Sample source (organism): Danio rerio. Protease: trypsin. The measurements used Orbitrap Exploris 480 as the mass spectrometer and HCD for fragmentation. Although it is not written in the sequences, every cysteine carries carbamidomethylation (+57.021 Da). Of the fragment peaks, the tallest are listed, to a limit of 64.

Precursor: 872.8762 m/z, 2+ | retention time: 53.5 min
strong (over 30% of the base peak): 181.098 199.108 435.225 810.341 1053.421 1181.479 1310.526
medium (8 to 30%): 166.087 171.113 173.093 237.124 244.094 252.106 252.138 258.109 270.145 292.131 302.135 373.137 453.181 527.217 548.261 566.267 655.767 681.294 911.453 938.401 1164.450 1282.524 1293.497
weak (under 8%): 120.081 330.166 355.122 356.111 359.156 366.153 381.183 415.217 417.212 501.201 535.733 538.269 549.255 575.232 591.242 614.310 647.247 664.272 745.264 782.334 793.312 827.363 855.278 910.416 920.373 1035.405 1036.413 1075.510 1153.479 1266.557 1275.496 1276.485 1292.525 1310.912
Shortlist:
  NHNSIDEQDQEPTAF	99%
Theoretical neutral mass: 1743.7336 Da
Mass error: +2.4 ppm
Share of listed intensity explained: 80%
Bonds covered: 12 of 14
Source protein: Lysosomal alpha-glucosidase isoform X1 (gaa2, A0A8M3AXU8)
Species: Danio rerio
Peptide ends: one end was not made by the enzyme
Order not shown by the fragments: N1-H2, P12-T13
Identified fragments:
y1 +F: 166.087
y2 +A: 237.124
y4 +PT: 435.225
b2 +NH: 252.106
b3 +N: 366.153
b4 +S: 453.181
b5 +I: 566.267
b6 +D: 681.294
b7 +E: 810.341
b8 +Q: 938.401
b9 +D: 1053.421
b9²⁺: 527.217
b10 +Q: 1181.479
b10²⁺: 591.242
b11 +E: 1310.526
b11²⁺: 655.767
y4-H2O: 417.212
b5-H2O: 548.261
b6-NH3: 664.272
b7-NH3: 793.312
b8-H2O: 920.373
b9-H2O: 1035.405
b9-NH3: 1036.413
b10-NH3: 1164.450
b11-H2O: 1292.525
b11-NH3: 1293.497
b11-NH3²⁺: 647.247
a11: 1282.524
int. PT-CO: 171.113
int. TA: 173.093
int. PT-H2O: 181.098
int. PT: 199.108
int. QD: 244.094
int. EQ: 258.109
int. PTA: 270.145
int. DEQ-H2O: 355.122
int. DEQ: 373.137
immonium F: 120.081